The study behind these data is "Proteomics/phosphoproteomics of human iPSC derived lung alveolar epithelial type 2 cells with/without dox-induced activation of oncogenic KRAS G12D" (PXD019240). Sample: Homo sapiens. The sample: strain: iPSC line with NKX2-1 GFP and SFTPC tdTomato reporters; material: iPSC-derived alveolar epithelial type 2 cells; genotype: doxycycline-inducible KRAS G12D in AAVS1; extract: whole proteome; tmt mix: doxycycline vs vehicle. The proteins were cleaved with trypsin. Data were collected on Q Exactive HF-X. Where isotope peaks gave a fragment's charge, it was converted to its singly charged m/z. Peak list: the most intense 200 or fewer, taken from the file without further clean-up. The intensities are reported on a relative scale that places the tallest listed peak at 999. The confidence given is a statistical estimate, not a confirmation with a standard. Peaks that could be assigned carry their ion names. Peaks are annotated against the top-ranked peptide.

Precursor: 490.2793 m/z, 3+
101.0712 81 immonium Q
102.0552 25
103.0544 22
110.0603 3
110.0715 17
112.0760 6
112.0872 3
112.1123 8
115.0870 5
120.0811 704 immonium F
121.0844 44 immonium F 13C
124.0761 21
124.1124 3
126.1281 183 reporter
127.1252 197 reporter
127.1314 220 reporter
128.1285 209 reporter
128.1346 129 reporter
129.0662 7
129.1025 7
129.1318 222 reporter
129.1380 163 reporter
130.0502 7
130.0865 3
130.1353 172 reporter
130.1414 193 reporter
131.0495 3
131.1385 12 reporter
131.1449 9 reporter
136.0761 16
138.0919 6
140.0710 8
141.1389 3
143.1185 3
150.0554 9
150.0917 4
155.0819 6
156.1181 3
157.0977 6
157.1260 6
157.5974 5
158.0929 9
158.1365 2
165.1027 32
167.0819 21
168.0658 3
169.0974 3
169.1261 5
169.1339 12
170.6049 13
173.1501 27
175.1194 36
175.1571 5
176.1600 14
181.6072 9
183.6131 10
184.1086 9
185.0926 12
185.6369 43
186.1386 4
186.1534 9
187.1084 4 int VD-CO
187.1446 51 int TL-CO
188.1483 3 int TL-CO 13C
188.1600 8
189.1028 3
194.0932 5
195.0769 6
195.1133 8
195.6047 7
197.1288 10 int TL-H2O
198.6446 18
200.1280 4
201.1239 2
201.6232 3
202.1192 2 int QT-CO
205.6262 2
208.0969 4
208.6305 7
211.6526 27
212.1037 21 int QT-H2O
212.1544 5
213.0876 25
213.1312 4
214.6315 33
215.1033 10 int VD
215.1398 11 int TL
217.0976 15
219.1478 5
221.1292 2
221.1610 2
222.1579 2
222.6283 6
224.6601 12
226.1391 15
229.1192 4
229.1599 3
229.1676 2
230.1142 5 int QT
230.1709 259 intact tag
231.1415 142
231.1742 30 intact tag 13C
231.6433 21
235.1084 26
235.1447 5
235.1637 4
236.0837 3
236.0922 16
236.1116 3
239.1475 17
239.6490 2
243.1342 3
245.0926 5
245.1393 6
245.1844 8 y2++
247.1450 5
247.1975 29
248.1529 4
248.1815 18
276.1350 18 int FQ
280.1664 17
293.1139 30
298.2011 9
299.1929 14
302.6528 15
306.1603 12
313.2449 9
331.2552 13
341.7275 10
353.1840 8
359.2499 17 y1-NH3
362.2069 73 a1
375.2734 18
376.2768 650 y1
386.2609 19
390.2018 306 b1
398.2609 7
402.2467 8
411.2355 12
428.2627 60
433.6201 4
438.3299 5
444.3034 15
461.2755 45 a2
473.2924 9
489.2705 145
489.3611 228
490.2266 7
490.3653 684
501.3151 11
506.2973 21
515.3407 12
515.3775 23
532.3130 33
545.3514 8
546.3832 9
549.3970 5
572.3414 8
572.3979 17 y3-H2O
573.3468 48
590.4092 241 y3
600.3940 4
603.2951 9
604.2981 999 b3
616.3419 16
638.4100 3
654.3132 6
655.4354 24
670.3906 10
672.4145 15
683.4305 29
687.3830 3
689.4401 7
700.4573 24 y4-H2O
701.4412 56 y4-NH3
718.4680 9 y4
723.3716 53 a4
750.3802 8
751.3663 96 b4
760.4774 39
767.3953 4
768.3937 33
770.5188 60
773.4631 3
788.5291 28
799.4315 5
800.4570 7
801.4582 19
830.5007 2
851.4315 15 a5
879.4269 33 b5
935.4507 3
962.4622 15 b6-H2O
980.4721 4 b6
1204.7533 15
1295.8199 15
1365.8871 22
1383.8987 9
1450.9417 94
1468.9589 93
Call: (+229.16)-C(+57.02)VDFQTLK(+229.16) - 0.98
Mods: a TMT 6/10/11-plex tag on the N-terminus, carbamidomethylation on C1 and a TMT 6/10/11-plex tag on K8 | Precursor error: -0.0 ppm | Matched intensity: 64% | Protein match: DNA replication licensing factor MCM5 (MCM5, P33992) | Position in protein: 221-228 | Protein's organism: Homo sapiens | Residues the ladder does not order: V2-D3